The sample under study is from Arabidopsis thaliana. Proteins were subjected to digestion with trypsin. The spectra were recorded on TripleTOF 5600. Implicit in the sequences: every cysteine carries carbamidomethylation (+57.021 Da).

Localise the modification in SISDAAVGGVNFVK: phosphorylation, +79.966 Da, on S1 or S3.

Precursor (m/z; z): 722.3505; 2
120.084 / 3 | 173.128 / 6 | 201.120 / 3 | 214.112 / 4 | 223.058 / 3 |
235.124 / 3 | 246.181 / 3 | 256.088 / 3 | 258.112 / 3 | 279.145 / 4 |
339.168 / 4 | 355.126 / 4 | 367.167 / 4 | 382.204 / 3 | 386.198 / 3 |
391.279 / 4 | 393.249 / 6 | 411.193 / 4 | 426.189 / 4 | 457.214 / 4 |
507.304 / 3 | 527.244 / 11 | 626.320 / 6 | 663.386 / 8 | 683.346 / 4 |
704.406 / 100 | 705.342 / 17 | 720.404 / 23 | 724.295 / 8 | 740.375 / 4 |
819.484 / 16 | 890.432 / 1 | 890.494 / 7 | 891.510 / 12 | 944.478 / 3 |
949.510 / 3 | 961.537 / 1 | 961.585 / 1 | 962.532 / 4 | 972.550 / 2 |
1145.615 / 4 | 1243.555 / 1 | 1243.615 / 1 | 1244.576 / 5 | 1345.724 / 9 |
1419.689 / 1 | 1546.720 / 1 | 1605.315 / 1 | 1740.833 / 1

Site: S3. Peptide: SIS[Phospho]DAAVGGVNFVK. Putting the modification on S3 matches b2 at 201.120 and y12 at 1243.555; putting it on S1 does not.

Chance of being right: 0.90
Close rivals: S[Phospho]ISDAAVGGVNFVK, 0.05
Fragment matches for the first candidate: F immonium 120.084, a2 173.128, b2 201.120, y2 246.181, y3 393.249, b6-H3PO4 527.244, b7-H3PO4 626.320, y6 663.386, b8-H3PO4 683.346, y7 720.404, b7 724.295, y8 819.484, y9 890.494, y10 961.537, y12-H3PO4 1145.615, y12 1243.555